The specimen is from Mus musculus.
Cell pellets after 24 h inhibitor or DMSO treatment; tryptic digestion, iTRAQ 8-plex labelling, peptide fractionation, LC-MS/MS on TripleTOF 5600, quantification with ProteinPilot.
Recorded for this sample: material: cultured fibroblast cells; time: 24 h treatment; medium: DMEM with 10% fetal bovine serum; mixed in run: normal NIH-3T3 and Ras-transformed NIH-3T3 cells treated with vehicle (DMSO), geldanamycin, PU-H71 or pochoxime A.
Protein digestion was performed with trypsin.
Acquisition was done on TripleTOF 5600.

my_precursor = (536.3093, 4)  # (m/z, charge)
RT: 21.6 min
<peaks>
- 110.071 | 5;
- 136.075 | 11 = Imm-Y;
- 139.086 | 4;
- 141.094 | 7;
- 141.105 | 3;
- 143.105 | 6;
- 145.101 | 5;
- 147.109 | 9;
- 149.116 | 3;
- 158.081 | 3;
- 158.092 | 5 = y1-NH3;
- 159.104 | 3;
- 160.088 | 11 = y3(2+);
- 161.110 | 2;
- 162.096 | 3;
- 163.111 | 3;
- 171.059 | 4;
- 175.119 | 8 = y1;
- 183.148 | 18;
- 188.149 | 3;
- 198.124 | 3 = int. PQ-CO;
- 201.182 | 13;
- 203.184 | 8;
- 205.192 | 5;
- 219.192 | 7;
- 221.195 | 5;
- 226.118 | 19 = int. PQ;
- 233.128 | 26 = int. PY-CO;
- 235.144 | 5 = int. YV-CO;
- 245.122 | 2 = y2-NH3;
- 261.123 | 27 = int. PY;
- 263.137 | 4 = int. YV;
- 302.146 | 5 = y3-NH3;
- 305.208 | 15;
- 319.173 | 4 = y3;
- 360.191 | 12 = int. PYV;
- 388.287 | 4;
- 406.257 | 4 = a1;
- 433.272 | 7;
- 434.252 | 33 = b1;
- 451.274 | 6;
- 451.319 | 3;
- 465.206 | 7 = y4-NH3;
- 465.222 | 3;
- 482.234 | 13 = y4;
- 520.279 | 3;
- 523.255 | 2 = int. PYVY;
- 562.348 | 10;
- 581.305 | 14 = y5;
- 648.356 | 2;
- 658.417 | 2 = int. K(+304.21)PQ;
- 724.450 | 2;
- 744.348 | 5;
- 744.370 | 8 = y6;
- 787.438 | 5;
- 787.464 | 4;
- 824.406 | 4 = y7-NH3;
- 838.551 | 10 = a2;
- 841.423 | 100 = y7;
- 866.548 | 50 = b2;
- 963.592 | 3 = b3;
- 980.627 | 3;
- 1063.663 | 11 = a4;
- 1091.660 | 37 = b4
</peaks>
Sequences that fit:
1. (+304.21)-EK(+304.21)PQPIPYVYGSR [99%]
Modified residues: an iTRAQ 8-plex tag on the N-terminus and an iTRAQ 8-plex tag on K2
Chemical formula: C85[13C]14H156N24[15N]2O26
Mass error: -0.6 ppm
Explained intensity: 70%
Bond coverage: 10 of 12
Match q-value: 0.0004
Source protein: Glucose-6-phosphate 1-dehydrogenase X (G6pdx, Q00612)
Taxon: Mus musculus
Measured neutral mass: 2141.208 Da